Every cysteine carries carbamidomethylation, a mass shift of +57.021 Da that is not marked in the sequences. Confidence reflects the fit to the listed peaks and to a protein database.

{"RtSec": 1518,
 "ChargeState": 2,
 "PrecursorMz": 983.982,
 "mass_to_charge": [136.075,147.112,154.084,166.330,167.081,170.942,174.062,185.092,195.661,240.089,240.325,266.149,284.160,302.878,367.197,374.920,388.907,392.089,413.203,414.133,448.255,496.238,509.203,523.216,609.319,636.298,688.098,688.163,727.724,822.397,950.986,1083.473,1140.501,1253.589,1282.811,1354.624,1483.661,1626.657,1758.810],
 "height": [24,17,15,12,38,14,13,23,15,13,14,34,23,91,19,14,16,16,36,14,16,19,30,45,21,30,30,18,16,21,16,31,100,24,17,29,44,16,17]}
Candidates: no reliable match

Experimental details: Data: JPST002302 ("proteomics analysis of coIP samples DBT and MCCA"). The sample derives from Mus musculus. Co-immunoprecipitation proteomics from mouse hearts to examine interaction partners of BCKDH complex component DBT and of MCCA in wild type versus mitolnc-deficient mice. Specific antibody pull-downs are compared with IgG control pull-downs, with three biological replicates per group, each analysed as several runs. Sample details: genotype: wild type; treatment: IgG control pull-down. Cleavage enzyme: trypsin. Which instrument and fragmentation? Q Exactive and HCD.